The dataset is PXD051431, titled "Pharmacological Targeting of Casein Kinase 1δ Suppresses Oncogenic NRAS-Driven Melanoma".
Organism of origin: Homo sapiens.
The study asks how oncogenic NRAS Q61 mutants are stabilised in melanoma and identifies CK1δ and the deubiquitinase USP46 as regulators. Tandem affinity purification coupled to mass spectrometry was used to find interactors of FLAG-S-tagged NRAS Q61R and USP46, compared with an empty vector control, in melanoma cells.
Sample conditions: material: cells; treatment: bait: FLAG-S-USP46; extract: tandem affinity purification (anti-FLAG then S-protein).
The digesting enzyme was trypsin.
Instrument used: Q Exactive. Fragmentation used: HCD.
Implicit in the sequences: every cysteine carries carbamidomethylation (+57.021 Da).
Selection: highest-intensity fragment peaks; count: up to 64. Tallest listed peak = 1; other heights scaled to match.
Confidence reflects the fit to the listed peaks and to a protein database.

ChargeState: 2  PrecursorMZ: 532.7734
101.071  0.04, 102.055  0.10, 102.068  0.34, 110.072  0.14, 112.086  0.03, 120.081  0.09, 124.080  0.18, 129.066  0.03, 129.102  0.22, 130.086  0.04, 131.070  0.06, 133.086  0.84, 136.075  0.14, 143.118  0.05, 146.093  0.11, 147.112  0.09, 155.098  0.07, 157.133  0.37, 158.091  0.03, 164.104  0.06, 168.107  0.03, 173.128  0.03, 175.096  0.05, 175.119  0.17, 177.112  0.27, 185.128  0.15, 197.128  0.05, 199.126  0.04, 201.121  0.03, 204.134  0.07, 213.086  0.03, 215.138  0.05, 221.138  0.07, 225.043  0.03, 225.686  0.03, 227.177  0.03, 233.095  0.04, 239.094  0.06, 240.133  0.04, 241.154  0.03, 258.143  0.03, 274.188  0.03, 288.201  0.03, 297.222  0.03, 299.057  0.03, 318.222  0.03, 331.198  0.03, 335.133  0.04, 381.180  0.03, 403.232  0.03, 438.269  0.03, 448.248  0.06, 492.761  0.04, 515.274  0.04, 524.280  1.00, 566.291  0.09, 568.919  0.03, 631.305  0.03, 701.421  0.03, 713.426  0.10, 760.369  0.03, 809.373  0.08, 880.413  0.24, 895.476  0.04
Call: AIANEYEVR
Est. probability: 99%
Alternatives: none close
Modifications: none | Formula: C46H73N13O16 | Theoretical neutral mass: 1063.5298 Da | Intensity explained: 23% | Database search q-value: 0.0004 | Source protein: Protein FAM98A (FAM98A, Q8NCA5) | Protein positions: 210-218 | Organism: Homo sapiens | Residues whose order the peaks leave open: A1-I2, N4-E5
Fragment ions:
mz,ion
102.055,imm(E)
112.086,imm(R-NH3)
136.075,imm(Y)
157.133,a(2)
158.091,y(1)-NH3
175.119,y(1)
185.128,b(2)
274.188,y(2)
403.232,y(3)
566.291,y(4)
809.373,y(6)
880.413,y(7)